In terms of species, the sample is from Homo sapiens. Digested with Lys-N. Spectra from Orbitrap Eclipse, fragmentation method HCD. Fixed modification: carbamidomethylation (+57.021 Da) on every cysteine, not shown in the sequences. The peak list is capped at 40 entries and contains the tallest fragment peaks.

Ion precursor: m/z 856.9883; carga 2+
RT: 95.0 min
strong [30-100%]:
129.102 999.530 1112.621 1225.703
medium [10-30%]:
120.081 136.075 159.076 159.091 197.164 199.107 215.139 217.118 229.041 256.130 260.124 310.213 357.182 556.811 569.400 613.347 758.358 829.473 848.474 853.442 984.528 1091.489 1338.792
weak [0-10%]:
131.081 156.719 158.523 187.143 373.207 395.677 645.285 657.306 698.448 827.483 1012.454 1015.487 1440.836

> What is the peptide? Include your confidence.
{"KIITLEEGDIILTGTP": "almost certain, 99%"}

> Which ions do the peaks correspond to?
131.081 internal-TG-CO, 159.076 internal-TG, 187.143 internal-IT-CO, 199.107 y2-H2O, 215.139 internal-IT, 217.118 y2, 256.130 y3-H2O, 260.124 internal-TGT, 357.182 y4-H2O, 373.207 internal-LTGT, 556.811 b10(2+), 569.400 b5, 613.347 b11(2+), 698.448 b6, 827.483 b7, 829.473 y8, 848.474 precursor-NH3(2+), 999.530 b9, 1112.621 b10, 1225.703 b11, 1338.792 b12

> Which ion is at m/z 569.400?
Identity of m/z 569.400: b5 - the first 5 residues (KIITL), charge 1+.

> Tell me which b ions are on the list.
b5, b6, b7, b9, b10, b11 and b12.

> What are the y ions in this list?
y2 and y8.